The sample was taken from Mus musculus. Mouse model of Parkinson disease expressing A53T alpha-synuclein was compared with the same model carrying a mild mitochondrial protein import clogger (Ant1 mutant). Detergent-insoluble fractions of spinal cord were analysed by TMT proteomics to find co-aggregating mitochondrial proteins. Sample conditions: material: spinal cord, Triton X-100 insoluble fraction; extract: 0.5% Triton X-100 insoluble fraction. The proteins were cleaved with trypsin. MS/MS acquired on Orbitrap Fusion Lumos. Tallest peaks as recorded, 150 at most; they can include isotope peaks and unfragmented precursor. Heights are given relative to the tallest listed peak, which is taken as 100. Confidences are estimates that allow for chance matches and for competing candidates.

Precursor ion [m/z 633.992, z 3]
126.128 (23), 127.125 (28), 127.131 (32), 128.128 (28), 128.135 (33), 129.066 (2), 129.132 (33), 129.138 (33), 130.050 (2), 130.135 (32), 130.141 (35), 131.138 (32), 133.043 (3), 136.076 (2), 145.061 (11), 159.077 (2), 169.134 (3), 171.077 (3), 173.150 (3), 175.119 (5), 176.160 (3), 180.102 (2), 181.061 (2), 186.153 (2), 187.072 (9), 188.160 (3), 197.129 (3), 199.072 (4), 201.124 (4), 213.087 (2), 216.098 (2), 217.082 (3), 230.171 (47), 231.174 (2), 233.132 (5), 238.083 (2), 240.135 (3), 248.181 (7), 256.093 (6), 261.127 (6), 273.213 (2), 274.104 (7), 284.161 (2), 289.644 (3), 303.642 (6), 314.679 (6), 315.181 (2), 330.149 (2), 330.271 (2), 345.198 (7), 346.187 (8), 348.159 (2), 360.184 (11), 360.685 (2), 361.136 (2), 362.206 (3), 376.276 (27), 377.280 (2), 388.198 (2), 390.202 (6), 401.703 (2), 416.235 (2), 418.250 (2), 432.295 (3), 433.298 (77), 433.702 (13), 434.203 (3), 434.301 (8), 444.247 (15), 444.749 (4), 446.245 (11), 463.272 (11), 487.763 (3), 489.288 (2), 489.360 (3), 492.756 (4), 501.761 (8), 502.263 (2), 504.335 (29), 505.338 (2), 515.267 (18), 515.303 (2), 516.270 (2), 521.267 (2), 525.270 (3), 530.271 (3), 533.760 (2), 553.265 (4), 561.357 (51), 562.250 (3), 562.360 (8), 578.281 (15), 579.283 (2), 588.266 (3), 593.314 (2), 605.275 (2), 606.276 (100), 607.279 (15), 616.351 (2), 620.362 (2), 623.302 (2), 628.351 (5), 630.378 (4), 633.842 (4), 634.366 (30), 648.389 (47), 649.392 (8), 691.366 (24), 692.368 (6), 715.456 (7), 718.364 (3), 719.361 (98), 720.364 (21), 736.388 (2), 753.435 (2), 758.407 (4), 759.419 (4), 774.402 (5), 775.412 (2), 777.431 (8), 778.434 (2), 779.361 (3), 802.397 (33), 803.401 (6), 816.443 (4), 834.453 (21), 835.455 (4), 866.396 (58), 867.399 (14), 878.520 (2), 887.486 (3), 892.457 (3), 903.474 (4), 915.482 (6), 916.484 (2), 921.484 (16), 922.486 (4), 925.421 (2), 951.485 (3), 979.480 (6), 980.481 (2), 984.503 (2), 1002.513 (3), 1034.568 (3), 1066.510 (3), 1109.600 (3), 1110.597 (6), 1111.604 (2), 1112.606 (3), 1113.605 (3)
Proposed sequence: (tmt)-DTC(cam)IM(ox)ISGESGAGK(tmt) 0.99
Modifications: a TMT 6/10/11-plex tag on the N-terminus, carbamidomethylation on C3, oxidation on M5 and a TMT 6/10/11-plex tag on K14
Elemental formula: C72[13C]8H136N18[15N]2O28S2
Calculated monoisotopic mass: 1898.9483 Da
Intensity explained: 79%
Species: Mus musculus
Order not shown by the fragments: none
Fragment assignments: b3+ (606.276), b4+ (719.361), y2+ (433.298), b5+ (866.396), y4+ (561.357), cleaved tag (230.171), y5+ (648.389), reporter ion (130.141), reporter ion (128.135), reporter ion (129.138), reporter ion (129.132), b5-CH4SO+ (802.397), reporter ion (131.138), reporter ion (127.131), reporter ion (130.135), y3+ (504.335), reporter ion (127.125), reporter ion (128.128), y1+ (376.276), a4+ (691.366), reporter ion (126.128), b4+ iso1 (720.364), y7+ (834.453), y8+ (921.484), a3+ (578.281), b3+ iso1 (607.279), b5+ iso1 (867.399), internal SG (145.061), b2+ (446.245), internal GE (187.072), y5+ iso1 (649.392), y6+ (777.431), y4+ iso1 (562.360), y2+ iso1 (434.301), b1+ (345.198), internal SGE (274.104), b6-CH4SO+ (915.482), b5-CH4SO+ iso1 (803.401), b6+ (979.480), internal IM(ox) (261.127), a4+ iso1 (692.368), internal SGE-H2O (256.093), internal IM(ox)-CO (233.132), internal ES-H2O (199.072), y7+ iso1 (835.455), y8-H2O+ (903.474), y8+ iso1 (922.486), internal IS (201.124), y6-H2O+ (759.419), y5-H2O+ (630.378), y7-H2O+ (816.443), internal ES (217.082), b3-H2O+ (588.266), y9+ (1034.568), a6+ (951.485), b7-CH4SO+ (1002.513), b7+ (1066.510), immonium C(cam) (133.043), y3+ iso1 (505.338), y1+ iso1 (377.280), internal M(ox)IS-H2O (330.149), internal SGA (216.098), cleaved tag iso1 (231.174), internal GE-CO (159.077), b6+ iso1 (980.481), a2+ (418.250), b6-CH4SO+ iso1 (916.484), a3+ iso1 (579.283), internal M(ox)IS (348.159), internal GA (129.066), y6+ iso1 (778.434), internal SGES (361.136)